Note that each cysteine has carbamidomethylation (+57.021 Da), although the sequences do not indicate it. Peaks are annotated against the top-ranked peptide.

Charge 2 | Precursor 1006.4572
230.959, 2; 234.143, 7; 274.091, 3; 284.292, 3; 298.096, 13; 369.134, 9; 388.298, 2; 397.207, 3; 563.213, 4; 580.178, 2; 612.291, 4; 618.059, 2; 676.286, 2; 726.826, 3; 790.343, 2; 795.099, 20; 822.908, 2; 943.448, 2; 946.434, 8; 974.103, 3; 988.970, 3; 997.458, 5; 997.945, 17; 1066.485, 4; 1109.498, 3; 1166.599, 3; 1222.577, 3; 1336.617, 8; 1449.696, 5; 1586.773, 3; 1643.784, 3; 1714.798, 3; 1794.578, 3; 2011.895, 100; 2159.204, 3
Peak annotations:
m/z 234.143: y2 +SK
m/z 397.207: y3 +Y
m/z 612.291: y6 +GGT
m/z 1066.485: y9 +YYQ
m/z 1222.577: y11 +GV
m/z 1336.617: y12 +N
m/z 1449.696: y13 +L
m/z 1586.773: y14 +H
m/z 1643.784: y15 +G
m/z 1714.798: y16 +A
m/z 298.096: b2 +CH
m/z 369.134: b3 +A
m/z 563.213: b5 +GH
m/z 676.286: b6 +L
m/z 790.343: b7 +N
m/z 946.434: b9 +GV
m/z 1109.498: b10 +Y
m/z 997.458: precursor-H2O^2
m/z 997.945: precursor-NH3^2
Rank 1: CHAGHLNGVYYQGGTYSK
Confidence in the match: 99%
Close rivals: nothing close
Formula: C88H126N26O27S
Monoisotopic mass: 2010.9006 Da
Mass error: -0.4 ppm
Intensity explained: 41%
Bond coverage: 11 of 17
Source protein: Fibrinogen gamma chain (FGG, P02679)
Stretches of unproven order: C1-H2, G8-V9, Y11-Q12, G13-T15, S17-K18

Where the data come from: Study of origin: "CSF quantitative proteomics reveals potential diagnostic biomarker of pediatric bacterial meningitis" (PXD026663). The sample originates from Homo sapiens. Recorded for this sample: material: cerebrospinal fluid. The peptides result from digestion with trypsin. The instrument in this experiment was Q Exactive. Fragment m/z values are singly charged equivalents where a charge could be assigned, and as recorded otherwise.